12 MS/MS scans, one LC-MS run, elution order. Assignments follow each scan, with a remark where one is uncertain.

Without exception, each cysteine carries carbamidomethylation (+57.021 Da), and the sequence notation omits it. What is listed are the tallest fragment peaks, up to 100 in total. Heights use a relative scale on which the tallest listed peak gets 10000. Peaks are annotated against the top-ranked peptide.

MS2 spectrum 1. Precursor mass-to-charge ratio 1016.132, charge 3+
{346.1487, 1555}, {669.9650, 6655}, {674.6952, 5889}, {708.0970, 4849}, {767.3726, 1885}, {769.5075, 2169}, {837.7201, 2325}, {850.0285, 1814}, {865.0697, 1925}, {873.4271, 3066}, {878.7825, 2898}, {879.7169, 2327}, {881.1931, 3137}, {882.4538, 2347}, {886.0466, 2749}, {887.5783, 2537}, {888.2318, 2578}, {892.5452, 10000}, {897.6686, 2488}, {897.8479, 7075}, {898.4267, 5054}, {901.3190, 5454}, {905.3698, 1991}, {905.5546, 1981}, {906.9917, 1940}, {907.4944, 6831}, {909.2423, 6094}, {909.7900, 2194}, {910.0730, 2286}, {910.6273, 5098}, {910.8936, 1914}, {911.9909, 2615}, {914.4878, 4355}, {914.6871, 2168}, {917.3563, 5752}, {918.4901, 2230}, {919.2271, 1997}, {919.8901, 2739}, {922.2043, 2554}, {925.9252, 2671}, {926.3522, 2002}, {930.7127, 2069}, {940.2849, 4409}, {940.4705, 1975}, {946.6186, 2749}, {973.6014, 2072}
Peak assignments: none
Call: unknown

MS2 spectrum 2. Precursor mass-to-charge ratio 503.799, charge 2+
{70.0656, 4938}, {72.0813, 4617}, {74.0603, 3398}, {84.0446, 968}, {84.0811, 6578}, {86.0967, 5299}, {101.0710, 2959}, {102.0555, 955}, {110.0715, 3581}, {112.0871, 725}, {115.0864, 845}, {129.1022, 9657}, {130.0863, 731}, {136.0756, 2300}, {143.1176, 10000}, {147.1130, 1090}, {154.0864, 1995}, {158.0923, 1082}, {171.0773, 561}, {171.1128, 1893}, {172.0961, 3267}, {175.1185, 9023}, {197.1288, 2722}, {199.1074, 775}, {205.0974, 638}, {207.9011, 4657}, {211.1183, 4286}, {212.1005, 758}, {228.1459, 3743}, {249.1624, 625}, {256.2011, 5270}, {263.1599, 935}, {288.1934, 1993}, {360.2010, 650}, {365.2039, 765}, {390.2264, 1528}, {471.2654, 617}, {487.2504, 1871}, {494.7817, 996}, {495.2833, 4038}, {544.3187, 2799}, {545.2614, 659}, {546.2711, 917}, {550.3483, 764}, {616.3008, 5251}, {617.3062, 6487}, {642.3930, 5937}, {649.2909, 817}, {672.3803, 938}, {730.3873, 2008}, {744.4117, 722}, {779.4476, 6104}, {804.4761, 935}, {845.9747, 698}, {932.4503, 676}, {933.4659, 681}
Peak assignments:
175.1185  y(1) +R
642.3930  y(6)
779.4476  y(7) +H
390.2264  y(7)++
228.1459  b(2) +AR
365.2039  b(3) +H
360.2010  b(7)++
158.0923  y(1)-NH3
211.1183  b(2)-NH3
495.2833  precursor-NH3++
70.0656  P immonium
72.0813  V immonium
74.0603  T immonium
86.0967  L/I immonium
110.0715  H immonium
112.0871  R-NH3 immonium
Call: ARHPVGTLR, 55%

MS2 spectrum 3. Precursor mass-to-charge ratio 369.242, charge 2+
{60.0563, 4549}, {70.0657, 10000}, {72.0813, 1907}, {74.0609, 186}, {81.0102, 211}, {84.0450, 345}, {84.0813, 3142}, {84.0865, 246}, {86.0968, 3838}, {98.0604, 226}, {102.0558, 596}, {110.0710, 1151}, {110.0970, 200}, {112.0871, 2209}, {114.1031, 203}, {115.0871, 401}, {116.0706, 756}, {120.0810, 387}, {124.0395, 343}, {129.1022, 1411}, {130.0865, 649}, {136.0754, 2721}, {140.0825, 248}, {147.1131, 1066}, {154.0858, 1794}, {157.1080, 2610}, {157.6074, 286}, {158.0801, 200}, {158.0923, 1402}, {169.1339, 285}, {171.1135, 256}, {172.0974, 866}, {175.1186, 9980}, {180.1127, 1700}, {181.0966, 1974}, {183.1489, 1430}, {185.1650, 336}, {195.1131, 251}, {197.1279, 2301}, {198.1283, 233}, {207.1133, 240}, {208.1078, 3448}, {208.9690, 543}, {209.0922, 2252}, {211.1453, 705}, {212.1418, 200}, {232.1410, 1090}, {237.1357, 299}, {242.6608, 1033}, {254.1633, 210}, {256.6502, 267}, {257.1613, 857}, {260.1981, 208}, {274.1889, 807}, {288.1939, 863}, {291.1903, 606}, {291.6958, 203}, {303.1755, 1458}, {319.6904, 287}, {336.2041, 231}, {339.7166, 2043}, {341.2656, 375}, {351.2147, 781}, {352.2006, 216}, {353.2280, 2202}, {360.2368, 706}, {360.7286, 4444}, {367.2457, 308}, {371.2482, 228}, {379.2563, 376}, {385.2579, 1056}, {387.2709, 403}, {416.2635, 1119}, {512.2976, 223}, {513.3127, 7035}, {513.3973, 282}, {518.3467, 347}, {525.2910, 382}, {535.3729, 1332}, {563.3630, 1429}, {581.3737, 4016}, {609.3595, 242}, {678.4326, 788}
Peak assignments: none
Call: no confident match

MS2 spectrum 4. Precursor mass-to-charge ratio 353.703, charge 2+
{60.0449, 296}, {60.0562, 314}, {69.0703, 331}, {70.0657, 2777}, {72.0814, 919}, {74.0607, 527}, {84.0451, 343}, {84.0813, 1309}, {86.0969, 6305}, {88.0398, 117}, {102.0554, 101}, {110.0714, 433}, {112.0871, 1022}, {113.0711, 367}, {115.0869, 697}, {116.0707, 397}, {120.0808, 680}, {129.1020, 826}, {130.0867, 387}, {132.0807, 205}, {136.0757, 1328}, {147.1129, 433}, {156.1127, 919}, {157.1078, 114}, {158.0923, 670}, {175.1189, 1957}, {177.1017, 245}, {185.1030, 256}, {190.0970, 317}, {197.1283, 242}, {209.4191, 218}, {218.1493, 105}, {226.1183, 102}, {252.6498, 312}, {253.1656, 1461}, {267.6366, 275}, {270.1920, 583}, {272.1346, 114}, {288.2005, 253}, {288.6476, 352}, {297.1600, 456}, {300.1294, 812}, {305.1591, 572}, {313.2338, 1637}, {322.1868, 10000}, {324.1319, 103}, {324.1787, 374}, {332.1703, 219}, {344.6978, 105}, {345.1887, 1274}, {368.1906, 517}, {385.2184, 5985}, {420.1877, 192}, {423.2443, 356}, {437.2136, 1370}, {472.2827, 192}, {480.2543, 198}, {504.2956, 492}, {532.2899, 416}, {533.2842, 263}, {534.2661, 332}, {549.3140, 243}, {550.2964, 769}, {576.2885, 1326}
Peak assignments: none
Call: unknown

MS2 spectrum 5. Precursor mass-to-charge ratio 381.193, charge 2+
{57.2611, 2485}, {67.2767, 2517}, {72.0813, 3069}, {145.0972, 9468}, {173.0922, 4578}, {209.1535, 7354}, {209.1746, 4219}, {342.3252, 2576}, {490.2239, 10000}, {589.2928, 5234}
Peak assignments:
490.2239  y(4)
589.2928  y(5) +V
173.0922  b(2) +TA
145.0972  a(2)
72.0813  V immonium
Call: TAVGEER, 65%

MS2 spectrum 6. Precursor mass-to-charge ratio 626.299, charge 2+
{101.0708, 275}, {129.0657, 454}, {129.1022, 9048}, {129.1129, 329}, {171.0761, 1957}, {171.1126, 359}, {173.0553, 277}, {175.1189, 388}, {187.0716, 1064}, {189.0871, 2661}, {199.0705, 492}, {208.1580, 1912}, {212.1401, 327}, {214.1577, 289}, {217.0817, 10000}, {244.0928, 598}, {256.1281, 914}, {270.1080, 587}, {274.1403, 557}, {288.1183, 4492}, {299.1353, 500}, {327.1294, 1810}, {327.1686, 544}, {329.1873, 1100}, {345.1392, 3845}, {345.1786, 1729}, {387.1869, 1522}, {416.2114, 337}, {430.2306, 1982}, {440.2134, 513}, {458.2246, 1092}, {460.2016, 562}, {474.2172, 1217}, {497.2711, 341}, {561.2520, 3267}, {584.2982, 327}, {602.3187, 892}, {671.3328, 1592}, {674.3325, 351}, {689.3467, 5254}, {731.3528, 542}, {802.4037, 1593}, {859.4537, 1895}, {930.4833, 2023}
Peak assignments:
175.1189  y(1) +R
217.0817  b(2) +TD
288.1183  b(3) +A
345.1392  b(4) +G
458.2246  b(5) +L
199.0705  b(2)-H2O
270.1080  b(3)-H2O
327.1294  b(4)-H2O
440.2134  b(5)-H2O
189.0871  a(2)
430.2306  a(5)
244.0928  internal DAG
101.0708  Q immonium
129.1129  R immonium
Call: TDAGLDNYQVR, 45%

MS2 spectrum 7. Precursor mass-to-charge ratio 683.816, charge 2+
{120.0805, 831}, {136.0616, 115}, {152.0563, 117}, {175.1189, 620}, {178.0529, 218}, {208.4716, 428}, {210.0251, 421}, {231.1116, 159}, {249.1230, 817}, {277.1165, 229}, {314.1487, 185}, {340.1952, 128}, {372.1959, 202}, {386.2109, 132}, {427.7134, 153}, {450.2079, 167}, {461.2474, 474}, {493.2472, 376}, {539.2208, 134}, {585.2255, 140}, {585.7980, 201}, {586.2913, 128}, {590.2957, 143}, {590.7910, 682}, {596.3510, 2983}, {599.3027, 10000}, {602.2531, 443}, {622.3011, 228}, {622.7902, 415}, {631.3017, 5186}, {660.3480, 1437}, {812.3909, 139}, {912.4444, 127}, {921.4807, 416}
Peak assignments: none
Call: unidentified

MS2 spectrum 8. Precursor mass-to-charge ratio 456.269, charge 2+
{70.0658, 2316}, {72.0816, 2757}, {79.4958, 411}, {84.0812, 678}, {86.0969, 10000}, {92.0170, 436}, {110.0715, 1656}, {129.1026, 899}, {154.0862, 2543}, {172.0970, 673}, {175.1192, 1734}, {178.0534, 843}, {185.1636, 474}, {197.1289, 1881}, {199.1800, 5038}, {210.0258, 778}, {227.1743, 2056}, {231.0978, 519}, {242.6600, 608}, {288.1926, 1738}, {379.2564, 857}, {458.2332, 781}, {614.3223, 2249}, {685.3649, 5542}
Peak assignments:
175.1192  y(1) +R
458.2332  y(4) +APD
614.3223  y(6) +GV
685.3649  y(7) +A
227.1743  b(2) +IL
199.1800  a(2)
70.0658  P immonium
72.0816  V immonium
86.0969  L/I immonium
Call: ILAGVAPDR, 80%

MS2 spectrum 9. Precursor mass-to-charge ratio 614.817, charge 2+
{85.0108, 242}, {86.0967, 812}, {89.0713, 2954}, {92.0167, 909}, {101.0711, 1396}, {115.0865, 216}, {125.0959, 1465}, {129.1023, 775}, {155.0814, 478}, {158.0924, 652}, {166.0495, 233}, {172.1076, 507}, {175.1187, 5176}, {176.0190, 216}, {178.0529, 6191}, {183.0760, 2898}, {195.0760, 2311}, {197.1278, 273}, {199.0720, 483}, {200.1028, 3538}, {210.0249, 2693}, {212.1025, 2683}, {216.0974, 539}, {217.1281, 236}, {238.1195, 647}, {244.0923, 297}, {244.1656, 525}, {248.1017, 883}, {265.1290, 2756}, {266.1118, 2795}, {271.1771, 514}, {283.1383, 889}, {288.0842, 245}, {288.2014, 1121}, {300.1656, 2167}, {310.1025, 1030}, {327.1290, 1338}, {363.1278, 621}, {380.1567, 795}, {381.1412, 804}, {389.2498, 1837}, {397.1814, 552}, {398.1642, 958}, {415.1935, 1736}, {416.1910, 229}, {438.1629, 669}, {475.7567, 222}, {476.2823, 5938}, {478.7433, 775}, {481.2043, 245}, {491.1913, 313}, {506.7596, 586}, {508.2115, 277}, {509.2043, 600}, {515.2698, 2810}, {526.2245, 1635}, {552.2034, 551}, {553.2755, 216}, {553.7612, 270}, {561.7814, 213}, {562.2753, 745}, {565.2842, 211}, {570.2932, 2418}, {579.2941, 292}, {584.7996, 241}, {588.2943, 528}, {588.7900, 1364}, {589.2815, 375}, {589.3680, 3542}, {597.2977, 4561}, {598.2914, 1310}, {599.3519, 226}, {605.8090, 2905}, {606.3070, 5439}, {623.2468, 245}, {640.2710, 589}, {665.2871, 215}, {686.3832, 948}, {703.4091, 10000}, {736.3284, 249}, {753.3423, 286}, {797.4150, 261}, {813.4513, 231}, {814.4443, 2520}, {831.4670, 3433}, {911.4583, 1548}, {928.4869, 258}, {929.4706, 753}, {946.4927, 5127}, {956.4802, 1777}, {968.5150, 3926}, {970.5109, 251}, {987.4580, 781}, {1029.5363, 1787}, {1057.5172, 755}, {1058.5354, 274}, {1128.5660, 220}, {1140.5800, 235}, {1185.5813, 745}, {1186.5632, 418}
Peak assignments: none
Call: unidentified

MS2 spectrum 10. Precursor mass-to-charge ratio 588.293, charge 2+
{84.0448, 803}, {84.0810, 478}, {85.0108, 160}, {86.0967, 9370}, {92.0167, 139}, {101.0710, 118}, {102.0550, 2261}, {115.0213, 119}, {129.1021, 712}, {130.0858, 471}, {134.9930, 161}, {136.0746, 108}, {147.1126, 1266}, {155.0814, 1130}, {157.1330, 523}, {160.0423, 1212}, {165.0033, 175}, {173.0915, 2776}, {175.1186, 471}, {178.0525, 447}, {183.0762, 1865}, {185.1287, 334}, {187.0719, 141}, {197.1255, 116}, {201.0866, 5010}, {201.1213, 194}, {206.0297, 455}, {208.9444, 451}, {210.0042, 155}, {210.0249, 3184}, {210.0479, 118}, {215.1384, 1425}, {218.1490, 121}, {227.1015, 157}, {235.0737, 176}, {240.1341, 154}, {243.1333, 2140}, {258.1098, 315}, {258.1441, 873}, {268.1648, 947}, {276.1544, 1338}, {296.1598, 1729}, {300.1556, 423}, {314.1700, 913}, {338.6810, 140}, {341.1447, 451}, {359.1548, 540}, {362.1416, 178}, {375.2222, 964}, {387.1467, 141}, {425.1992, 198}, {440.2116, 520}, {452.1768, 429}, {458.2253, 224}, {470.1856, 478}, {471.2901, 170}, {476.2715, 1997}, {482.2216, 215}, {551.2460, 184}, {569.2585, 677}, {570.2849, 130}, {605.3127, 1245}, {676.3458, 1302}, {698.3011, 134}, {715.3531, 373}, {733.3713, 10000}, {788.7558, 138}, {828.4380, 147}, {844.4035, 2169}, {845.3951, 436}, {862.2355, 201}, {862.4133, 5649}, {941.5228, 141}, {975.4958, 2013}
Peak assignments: none
Call: unknown

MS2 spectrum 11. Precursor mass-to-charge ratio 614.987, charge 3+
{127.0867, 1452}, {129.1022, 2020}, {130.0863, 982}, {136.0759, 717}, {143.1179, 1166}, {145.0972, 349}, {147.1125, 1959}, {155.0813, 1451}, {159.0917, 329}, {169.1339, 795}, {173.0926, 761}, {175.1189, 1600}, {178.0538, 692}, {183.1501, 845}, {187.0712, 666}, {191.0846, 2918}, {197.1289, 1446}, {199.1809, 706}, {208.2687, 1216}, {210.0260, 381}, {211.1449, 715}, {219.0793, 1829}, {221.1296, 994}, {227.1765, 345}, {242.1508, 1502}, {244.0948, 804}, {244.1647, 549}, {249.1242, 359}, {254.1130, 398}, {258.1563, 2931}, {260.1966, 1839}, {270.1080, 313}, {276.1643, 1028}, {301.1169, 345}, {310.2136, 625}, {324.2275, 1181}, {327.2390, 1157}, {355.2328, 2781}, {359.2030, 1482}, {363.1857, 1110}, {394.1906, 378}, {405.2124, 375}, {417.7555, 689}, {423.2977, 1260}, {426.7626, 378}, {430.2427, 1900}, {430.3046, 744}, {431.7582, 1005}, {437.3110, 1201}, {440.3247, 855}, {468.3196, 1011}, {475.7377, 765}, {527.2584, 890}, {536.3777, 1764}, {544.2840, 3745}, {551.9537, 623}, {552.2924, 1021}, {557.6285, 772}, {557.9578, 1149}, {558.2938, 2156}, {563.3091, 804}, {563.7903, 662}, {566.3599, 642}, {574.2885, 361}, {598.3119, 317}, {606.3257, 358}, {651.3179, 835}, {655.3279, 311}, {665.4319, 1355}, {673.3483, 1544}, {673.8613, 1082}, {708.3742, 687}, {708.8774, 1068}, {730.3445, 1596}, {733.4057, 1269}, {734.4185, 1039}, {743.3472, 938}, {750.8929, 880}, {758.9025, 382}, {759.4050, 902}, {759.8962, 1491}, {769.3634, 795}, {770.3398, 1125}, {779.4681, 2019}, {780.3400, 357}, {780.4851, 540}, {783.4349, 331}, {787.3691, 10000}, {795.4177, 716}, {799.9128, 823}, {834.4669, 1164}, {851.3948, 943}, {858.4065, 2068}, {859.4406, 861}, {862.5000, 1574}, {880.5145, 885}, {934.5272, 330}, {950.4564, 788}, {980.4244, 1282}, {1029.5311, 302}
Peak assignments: none
Call: unknown

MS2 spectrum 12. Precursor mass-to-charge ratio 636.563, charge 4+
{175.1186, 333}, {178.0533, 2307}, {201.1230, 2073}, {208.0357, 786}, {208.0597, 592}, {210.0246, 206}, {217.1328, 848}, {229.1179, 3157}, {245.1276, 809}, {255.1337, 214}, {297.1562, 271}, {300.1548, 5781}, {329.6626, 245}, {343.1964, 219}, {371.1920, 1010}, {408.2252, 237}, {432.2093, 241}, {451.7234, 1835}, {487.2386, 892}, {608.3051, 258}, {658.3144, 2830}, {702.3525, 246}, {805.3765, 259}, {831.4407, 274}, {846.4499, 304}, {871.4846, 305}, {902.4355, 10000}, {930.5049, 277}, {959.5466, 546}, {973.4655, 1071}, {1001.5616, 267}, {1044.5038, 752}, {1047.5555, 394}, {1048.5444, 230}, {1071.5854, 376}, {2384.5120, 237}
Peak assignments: none
Call: none found

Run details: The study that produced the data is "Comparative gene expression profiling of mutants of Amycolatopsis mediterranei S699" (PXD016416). The sample was obtained from Amycolatopsis mediterranei S699. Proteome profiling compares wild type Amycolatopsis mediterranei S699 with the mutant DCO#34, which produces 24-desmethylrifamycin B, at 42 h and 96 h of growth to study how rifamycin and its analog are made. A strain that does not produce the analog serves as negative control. Digestion was done with trypsin. Spectra from Q Exactive.